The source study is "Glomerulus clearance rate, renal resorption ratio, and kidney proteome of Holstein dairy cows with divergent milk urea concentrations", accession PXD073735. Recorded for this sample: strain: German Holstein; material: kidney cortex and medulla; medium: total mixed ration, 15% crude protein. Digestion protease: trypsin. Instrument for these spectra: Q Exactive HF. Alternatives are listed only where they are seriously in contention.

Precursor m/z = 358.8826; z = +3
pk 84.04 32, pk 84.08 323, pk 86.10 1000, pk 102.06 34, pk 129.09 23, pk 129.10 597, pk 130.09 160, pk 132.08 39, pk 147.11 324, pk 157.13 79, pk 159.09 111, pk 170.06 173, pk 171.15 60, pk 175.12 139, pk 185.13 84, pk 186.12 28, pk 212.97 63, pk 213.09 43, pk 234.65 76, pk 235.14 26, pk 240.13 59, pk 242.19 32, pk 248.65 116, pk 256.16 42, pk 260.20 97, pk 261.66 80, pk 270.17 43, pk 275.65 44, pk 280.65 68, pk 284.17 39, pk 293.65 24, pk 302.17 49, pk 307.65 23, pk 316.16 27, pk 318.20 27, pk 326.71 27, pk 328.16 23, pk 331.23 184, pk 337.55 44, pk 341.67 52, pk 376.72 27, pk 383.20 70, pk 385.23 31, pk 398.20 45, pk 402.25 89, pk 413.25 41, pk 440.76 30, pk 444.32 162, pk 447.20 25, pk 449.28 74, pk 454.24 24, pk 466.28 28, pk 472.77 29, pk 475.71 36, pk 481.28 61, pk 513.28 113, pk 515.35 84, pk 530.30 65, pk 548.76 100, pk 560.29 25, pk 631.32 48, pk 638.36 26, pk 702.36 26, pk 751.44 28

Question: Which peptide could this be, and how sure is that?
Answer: IKGNM[Oxidation]ALAIK
Reliability: confident, 99%
Runners-up: none

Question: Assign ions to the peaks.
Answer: imm(K-NH3) at 84.08; imm(L/I) at 86.10; y1-H2O at 129.10; y1-NH3 at 130.09; y1 at 147.11; internal-AL-CO at 157.13; internal-AL at 185.13; internal-KG at 186.12; b2 at 242.19; internal-ALA at 256.16; y2 at 260.20; b5++ at 280.65; b6-NH3++ at 307.65; b6++ at 316.16; y3 at 331.23; prec-CH4SO+++ at 337.55; b4 at 413.25; y4 at 444.32; internal-KGNM[Oxidation] at 447.20; y9-CH4SO++ at 449.28; y9-NH3++ at 472.77; y9++ at 481.28; y5 at 515.35; b5 at 560.29; b6 at 631.32

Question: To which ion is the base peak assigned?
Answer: The peak at m/z 86.10 comes from imm(L/I), that is, the immonium ion of leucine or isoleucine.